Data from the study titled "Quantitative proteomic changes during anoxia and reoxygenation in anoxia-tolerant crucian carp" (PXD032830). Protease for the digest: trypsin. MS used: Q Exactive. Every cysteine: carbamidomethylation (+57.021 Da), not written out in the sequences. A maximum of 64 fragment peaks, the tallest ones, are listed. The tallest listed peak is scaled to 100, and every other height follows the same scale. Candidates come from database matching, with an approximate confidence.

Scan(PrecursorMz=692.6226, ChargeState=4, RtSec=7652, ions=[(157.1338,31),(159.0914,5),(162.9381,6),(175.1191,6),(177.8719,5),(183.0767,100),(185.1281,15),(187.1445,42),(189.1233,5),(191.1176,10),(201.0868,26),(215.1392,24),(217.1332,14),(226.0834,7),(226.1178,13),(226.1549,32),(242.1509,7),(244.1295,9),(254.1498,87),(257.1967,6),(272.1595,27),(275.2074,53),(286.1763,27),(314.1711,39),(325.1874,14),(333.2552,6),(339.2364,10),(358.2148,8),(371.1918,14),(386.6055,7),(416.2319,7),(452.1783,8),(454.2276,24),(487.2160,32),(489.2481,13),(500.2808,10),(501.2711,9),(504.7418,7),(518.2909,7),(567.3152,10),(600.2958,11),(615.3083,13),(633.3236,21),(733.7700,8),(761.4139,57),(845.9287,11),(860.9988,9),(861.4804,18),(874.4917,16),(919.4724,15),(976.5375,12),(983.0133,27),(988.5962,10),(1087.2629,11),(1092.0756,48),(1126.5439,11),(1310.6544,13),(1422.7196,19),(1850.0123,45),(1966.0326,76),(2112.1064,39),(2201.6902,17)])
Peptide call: (+42.01)-SALGTLAFDEYGRPFIIIKDQDKK
Match probability: 50%
Competing matches: (+42.01)-SALGTLAFDEYGRPFLIIKDQDKK 50%
Precursor neutral mass: 2766.461 Da
Fragment assignments for the leading candidate: 157.1338 internal AL-CO; 183.0767 b2-H2O; 185.1281 internal AL; 187.1445 internal TL-CO; 201.0868 b2; 215.1392 internal TL; 242.1509 internal ALG; 244.1295 internal KD; 254.1498 internal LGT-H2O; 257.1967 y2-H2O; 272.1595 internal LGT; 275.2074 y2; 286.1763 a3; 314.1711 b3; 358.2148 internal PFI; 371.1918 b4; 454.2276 b5-H2O; 487.2160 internal KDQD; 500.2808 y4-H2O; 501.2711 y4-NH3; 518.2909 y4; 567.3152 b6-H2O; 615.3083 y5-H2O; 633.3236 y5; 761.4139 y6; 874.4917 y7; 1092.0756 y18²⁺; 1850.0123 y15; 2112.1064 y17